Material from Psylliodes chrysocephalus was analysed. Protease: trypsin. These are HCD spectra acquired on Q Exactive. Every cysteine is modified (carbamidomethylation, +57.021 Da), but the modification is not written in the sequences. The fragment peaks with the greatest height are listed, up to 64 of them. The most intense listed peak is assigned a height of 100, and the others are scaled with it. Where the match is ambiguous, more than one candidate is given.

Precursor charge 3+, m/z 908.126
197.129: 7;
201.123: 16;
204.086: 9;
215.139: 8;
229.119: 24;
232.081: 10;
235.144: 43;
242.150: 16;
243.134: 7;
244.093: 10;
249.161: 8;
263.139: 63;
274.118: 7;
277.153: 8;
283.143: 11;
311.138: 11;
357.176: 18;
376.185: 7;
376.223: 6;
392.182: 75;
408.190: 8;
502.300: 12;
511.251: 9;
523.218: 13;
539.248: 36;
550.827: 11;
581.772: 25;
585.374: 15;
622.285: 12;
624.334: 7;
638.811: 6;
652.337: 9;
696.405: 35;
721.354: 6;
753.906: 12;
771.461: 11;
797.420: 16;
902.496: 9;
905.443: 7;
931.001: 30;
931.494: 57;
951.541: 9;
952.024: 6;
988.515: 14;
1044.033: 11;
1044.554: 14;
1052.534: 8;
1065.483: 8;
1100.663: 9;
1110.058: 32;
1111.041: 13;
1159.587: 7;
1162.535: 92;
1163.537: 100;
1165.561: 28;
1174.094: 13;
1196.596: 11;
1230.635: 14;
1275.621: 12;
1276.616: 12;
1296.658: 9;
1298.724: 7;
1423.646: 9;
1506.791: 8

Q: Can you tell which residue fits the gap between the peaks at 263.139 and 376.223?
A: A gap of 113.084 fits leucine or isoleucine (L/I), residue mass 113.084.

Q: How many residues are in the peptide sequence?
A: It has 24 residues.

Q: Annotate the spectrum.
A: b2 (263.139), y8 (931.494), a2 (235.144), y20++ (1110.058), y17++ (931.001), y21-NH3++ (1165.561), int IQD (357.176), y14++ (797.420), y18++ (988.515), y22++ (1230.635), y4 (523.218), y21++ (1174.094), y5 (622.285), y13++ (753.906), y19-NH3++ (1044.033), y16++ (902.496), y11 (1296.658), y19++ (1052.534), y13 (1506.791), y3 (408.190), y10 (1159.587), b3 (376.223), y6 (721.354)

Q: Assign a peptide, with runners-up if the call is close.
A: VYIQDQN[Deamidated]GPISPLHDIPLVVDCTK [very strong, 98%]

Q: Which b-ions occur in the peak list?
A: b2 and b3.

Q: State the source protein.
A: Inorganic pyrophosphatase (PSYICH_LOCUS2874, A0A9P0CF18), residues 70 to 93.

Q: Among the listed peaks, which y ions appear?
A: y3, y4, y5, y6, y8, y10, y11, y13, y14, y16, y17, y18, y19, y20, y21 and y22.

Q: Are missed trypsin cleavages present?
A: None.